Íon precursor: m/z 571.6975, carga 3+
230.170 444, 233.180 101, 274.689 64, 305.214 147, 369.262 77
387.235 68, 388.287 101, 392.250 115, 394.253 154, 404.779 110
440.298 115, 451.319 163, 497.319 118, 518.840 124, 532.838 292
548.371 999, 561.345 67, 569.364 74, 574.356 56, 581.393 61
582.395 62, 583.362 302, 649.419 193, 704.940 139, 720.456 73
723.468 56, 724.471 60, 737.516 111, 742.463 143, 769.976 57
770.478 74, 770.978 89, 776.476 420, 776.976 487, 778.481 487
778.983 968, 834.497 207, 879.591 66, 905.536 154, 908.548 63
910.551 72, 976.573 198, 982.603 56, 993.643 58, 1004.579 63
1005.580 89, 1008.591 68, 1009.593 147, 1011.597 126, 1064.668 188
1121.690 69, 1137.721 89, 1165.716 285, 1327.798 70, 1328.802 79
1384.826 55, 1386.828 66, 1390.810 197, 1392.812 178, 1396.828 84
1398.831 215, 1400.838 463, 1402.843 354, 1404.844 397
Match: (+304.21)-K(+304.21)AAGGATPK(+304.21)
Posterior probability: 0.99
Mass error: -3.5 ppm
Bonds covered: 7 of 8
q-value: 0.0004
From protein: Histone H1.2 (H1-2, P16403)
Measured neutral mass: 1712.071 Da
Order not fixed by the main ion series: none
Peak labels: 451.319 [y1]; 548.371 [y2]; 274.689 [y2^2]; 649.419 [y3]; 720.456 [y4]; 834.497 [y6]; 905.536 [y7]; 976.573 [y8]; 737.516 [b1]; 369.262 [b1^2]; 404.779 [b2^2]; 879.591 [b3]; 440.298 [b3^2]; 497.319 [b5^2]; 1064.668 [b6]; 532.838 [b6^2]; 1165.716 [b7]; 583.362 [b7^2]; 574.356 [b7-H2O^2]; 1137.721 [a7]; 305.214 [whole tag]

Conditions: The sample material stems from Homo sapiens. Peptides were produced with trypsin as the protease. Spectra were acquired by HCD fragmentation; the instrument was Orbitrap Exploris 480.